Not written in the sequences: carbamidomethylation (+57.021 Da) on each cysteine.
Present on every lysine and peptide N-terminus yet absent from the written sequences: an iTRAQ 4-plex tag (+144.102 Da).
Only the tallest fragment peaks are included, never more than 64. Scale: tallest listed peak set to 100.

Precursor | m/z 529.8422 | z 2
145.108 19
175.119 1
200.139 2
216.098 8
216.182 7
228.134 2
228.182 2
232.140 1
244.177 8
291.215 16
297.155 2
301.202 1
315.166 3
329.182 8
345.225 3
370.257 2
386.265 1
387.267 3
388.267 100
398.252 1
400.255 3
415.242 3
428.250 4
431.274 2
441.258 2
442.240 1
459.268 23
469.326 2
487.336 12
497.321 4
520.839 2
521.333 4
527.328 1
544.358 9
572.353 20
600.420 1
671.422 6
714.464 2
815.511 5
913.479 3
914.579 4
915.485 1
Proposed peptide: VTNIVPK (confident, 99%)
Mass error: -3.8 ppm
Share of listed intensity explained: 88%
Cleavages seen: 6 of 6
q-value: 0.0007
Protein match: Dolichyl-diphosphooligosaccharide--protein glycosyltransferase subunit STT3B (Stt3b, Q3TDQ1)
Position in protein: 784-790
Residues the ladder does not order: none
Fragment matches: 291.22 y1, 388.27 y2, 487.34 y3, 600.42 y4, 714.46 y5, 815.51 y6, 244.18 b1, 345.23 b2, 459.27 b3, 572.35 b4, 671.42 b5, 370.26 y2-H2O, 469.33 y3-H2O, 441.26 b3-H2O, 442.24 b3-NH3, 216.18 a1, 431.27 a3, 544.36 a4, 520.84 parent-H2O++, 521.33 parent-NH3++, 200.14 int. NI-CO, 216.10 int. TN, 228.13 int. NI, 329.18 int. TNI, 428.25 int. TNIV, 145.11 whole tag

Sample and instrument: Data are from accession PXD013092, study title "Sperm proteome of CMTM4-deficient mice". Derived from Mus musculus. Recorded for this sample: material: sperm; itraq mix: Cmtm4 knockout and wild type. Digested with trypsin. Acquired on Q Exactive.